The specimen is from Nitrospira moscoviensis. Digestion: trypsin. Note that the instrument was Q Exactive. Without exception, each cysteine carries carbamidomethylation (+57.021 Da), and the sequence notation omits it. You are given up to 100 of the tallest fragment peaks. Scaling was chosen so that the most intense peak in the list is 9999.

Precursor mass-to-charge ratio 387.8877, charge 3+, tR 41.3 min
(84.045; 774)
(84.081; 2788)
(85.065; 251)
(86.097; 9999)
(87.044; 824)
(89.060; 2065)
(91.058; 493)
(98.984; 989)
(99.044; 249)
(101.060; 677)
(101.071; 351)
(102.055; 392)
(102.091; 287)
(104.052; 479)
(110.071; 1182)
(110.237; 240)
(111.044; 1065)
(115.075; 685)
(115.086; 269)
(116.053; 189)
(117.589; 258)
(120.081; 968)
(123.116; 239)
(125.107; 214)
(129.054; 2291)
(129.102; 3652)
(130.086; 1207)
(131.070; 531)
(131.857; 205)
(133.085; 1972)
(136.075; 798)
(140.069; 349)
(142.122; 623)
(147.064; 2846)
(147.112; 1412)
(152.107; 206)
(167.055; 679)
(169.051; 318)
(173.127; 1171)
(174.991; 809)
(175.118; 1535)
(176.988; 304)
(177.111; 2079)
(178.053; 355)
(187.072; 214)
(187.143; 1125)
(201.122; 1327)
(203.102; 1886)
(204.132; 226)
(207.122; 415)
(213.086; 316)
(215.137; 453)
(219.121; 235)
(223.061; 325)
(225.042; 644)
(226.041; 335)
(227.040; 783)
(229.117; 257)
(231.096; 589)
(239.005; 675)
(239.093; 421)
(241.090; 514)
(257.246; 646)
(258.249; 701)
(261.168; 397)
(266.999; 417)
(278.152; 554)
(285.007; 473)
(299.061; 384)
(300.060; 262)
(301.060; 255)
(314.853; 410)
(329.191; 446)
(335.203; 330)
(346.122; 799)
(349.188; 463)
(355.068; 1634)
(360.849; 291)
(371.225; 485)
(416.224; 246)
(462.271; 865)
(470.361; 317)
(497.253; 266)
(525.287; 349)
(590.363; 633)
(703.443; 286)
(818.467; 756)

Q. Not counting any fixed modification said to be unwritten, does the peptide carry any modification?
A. No.

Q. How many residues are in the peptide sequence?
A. A total of 10 residues.

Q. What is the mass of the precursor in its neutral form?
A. The neutral mass is 1160.641 Da, from (m/z − 1.00728) × 3.

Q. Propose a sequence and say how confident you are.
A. LTEDLKLAMK (confidence 99%)

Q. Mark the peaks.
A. immonium E-H2O = 84.045; immonium K-NH3 = 84.081; immonium L/I = 86.097; immonium E = 102.055; immonium M = 104.052; y1-H2O = 129.102; y1-NH3 = 130.086; y2-NH3^2 = 131.070; y1 = 147.112; a2 = 187.143; b2 = 215.137; y2 = 278.152; internal-TED = 346.122; y3 = 349.188; y4 = 462.271; y5 = 590.363; y6 = 703.443; y7 = 818.467

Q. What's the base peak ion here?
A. mz=86.097; ion=immonium L/I; description=the immonium ion of leucine or isoleucine

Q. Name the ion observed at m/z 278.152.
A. The peak at m/z 278.152 is assigned to y2, which represents the last 2 residues (MK), charge 1+.

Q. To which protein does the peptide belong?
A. GatB/YqeY domain-containing protein (NITMOv2_1125, A0A0K2G9A9), residues 7 to 16.